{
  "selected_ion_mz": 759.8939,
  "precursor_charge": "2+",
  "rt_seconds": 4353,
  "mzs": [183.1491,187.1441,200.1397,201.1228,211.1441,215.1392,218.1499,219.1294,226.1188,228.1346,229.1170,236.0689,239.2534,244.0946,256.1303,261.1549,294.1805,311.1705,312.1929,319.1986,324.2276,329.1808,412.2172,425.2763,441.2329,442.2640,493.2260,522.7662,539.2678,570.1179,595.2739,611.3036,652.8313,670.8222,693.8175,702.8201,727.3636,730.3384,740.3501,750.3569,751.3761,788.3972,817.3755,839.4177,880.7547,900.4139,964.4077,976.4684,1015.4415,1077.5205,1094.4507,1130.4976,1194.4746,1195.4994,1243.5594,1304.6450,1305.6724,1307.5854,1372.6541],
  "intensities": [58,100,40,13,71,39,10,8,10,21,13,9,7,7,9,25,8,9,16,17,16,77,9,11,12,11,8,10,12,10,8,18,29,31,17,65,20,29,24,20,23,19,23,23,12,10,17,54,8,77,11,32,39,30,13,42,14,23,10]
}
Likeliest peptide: TINITHVEYETAK, probability 0.99
Share of listed intensity explained: 47%
Taxon: Aquifex aeolicus
Observed mass: 1517.773 Da
Identified fragments: 187.1441 is a2 | 329.1808 is b3 | 1077.5205 is y9 | 976.4684 is y8 | 1304.6450 is y11 | 200.1397 is y2-H2O | 215.1392 is b2 | 652.8313 is y11 2+ | 740.3501 is y6 | 751.3761 is parent-NH3 2+ | 839.4177 is y7 | 228.1346 is int IN | 611.3036 is y5 | 319.1986 is y3 | 229.1170 is int VE | 201.1228 is y2-NH3 | 539.2678 is y9 2+ | 442.2640 is b4 | 1372.6541 is b12 | 218.1499 is y2 | 311.1705 is b3-H2O

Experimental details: Biological source: Aquifex aeolicus. Sample conditions: strain: VF5; material: cells; medium: SME mineral medium with thiosulfate under H2/CO2; time: late exponential phase; extract: total protein extract (5% SDS), S-Trap digestion. Enzyme used for proteolysis: trypsin. Instrument and fragmentation method: Q Exactive, HCD.